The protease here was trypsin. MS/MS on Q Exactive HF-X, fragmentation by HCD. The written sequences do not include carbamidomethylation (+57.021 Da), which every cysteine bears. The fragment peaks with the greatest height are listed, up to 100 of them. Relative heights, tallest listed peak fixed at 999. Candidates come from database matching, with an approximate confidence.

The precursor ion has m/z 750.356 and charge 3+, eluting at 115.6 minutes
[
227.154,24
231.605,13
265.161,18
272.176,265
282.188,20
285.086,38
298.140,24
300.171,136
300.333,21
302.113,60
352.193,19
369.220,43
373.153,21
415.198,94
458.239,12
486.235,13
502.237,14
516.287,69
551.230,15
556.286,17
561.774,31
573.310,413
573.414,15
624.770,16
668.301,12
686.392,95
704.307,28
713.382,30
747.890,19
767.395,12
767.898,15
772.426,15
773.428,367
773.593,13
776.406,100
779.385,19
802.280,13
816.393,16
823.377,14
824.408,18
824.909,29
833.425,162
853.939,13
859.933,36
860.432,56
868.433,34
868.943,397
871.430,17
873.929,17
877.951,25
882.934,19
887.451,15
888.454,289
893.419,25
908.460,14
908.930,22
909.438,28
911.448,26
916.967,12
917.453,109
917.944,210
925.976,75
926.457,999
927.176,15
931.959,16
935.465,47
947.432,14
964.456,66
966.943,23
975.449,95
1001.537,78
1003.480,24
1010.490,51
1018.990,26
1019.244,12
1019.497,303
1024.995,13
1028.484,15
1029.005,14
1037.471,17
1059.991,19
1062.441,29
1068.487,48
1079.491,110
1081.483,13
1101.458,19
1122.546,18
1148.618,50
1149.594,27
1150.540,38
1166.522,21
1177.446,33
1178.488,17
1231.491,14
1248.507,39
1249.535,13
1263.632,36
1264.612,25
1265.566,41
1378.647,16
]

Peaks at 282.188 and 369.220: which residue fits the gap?
Between the peaks lies a gap of 87.032, matching serine (S), for which the residue mass is 87.032.

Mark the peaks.
y2: 282.188
y3: 369.220
y4: 516.287
y5: 573.310
y6: 686.392
y7: 773.428
y8: 888.454
y9: 1001.537
y10: 1148.618
y11: 1263.632
y12^2: 713.382
y17^2: 975.449
y18^2: 1068.487
b2: 300.171
b3: 415.198
b4: 486.235
b9: 1101.458
b9^2: 551.230
b10: 1248.507
b10^2: 624.770
y2-NH3: 265.161
y3-NH3: 352.193
y5-NH3: 556.286
y8-NH3: 871.430
y13-H3PO4^2: 747.890
y14-H3PO4^2: 776.406
y14-H2O^2: 816.393
y15-H3PO4^2: 833.425
y16-H3PO4^2: 868.943
y16-H2O^2: 908.930
y17-H3PO4^2: 926.457
y17-NH3^2: 966.943
y18-H3PO4^2: 1019.497
b9-H3PO4: 1003.480
b9-H3PO4^2: 502.237
b10-H3PO4: 1150.540
b10-NH3: 1231.491
b12-H3PO4: 1378.647
a2: 272.176
a4: 458.239
WD internal: 302.113
WDA internal: 373.153
y16-H2O^2 M+1: 909.438

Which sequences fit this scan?
IWDANGS[+79.9663]R[+6.0201]DFLDSLGFSTR[+6.0201] - very high

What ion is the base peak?
m/z 926.457 is labelled y17-H3PO4^2, which refers to the last 17 residues (DANGSRDFLDSLGFSTR), charge 2+ after loss of phosphoric acid.